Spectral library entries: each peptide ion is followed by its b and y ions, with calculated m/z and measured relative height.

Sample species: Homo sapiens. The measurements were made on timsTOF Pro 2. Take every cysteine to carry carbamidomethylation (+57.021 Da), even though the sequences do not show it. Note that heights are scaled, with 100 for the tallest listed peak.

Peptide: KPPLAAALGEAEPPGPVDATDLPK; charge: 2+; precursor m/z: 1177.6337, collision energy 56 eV
	[357.250, 62] [y3]
	[573.324, 66] [y5]
	[644.361, 26] [y6]
	[759.388, 46] [y7]
	[948.551, 100] [b10]
	[1012.531, 38] [y10]
	[1148.631, 20] [b12]
	[1206.636, 34] [y12]
	[1399.758, 40] [b15]

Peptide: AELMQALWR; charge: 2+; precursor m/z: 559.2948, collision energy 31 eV
	[314.171, 19] [b3]
	[361.198, 58] [y2]
	[474.282, 23] [y3]
	[545.319, 51] [y4]
	[673.378, 100] [y5]
	[804.419, 76] [y6]
	[917.503, 56] [y7]
	[1046.545, 20] [y8]

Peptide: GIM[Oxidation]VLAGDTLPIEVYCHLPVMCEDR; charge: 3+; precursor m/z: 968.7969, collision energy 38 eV
	[318.148, 35] [b3]
	[417.217, 52] [b4]
	[530.301, 97] [b5]
	[601.338, 100] [b6]
	[710.260, 39] [y5]
	[773.386, 42] [b8]
	[789.847, 51] [y12++]
	[854.368, 59] [y13++]
	[906.381, 12] [y7]
	[959.436, 19] [y15++]
	[1015.978, 47] [y16++]
	[1152.526, 45] [y19++]
	[1188.045, 81] [y20++]
	[1244.587, 39] [y21++]
	[1294.121, 48] [y22++]

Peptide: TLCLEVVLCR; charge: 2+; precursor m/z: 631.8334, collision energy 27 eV
	[335.150, 38] [y2]
	[375.170, 49] [b3]
	[448.234, 96] [y3]
	[488.254, 71] [b4]
	[547.302, 32] [y4]
	[617.296, 41] [b5]
	[646.370, 54] [y5]
	[716.365, 21] [b6]
	[775.413, 53] [y6]
	[815.433, 44] [b7]
	[888.497, 97] [y7]
	[928.517, 27] [b8]
	[1048.528, 100] [y8]

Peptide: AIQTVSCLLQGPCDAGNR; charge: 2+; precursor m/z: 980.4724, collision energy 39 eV
	[513.303, 100] [b5]
	[532.247, 51] [y5]
	[789.331, 60] [y7]
	[846.352, 82] [y8]
	[974.411, 52] [y9]
	[986.534, 38] [b9]
	[1087.495, 32] [y10]
	[1114.593, 59] [b10]
	[1360.610, 50] [y12]
	[1447.642, 24] [y13]

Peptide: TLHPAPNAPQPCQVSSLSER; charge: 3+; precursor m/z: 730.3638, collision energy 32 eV
	[352.198, 56] [b3]
	[401.714, 66] [b8++]
	[450.240, 66] [b9++]
	[504.278, 39] [y4]
	[520.288, 53] [b5]
	[533.253, 45] [y9++]
	[581.780, 74] [y10++]
	[591.310, 59] [y5]
	[642.811, 42] [b12++]
	[678.342, 21] [y6]
	[694.335, 37] [y12++]
	[706.841, 39] [b13++]
	[729.854, 4] [y13++]
	[731.383, 38] [b7]
	[756.375, 46] [b14++]
	[777.410, 30] [y7]
	[802.421, 100] [b8]
	[843.407, 26] [b16++]
	[899.473, 28] [b9]
	[905.469, 62] [y8]
	[919.447, 43] [y17++]
	[1027.532, 34] [b10]
	[1065.499, 25] [y9]
	[1162.552, 44] [y10]
	[1387.663, 19] [y12]

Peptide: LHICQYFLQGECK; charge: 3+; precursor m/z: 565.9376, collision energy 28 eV
	[364.234, 90] [b3]
	[436.186, 20] [y3]
	[493.208, 57] [y4]
	[524.265, 43] [b4]
	[621.266, 48] [y5]
	[652.324, 72] [b5]
	[734.350, 100] [y6]
	[815.387, 47] [b6]
	[881.419, 25] [y7]
	[962.455, 30] [b7]

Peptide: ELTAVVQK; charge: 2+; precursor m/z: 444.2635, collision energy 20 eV
	[243.134, 22] [b2]
	[275.171, 17] [y2]
	[344.182, 15] [b3]
	[374.240, 43] [y3]
	[415.219, 18] [b4]
	[473.308, 75] [y4]
	[514.287, 18] [b5]
	[544.345, 42] [y5]
	[613.356, 19] [b6]
	[645.393, 100] [y6]
	[758.477, 30] [y7]

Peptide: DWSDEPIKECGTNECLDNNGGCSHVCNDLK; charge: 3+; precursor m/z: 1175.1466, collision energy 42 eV
	[489.267, 73] [y4]
	[633.215, 49] [b5]
	[649.297, 92] [y5]
	[680.790, 81] [y12++]
	[730.268, 100] [b6]
	[737.812, 15] [y13++]
	[885.425, 55] [y7]
	[1320.008, 51] [b23++]

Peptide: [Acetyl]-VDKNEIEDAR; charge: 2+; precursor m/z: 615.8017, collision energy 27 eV
	[246.156, 47] [y2]
	[361.183, 28] [y3]
	[490.226, 80] [y4]
	[603.310, 100] [y5]
	[628.294, 41] [b5]
	[741.378, 27] [b6]
	[870.420, 48] [b7]
	[985.447, 25] [b8]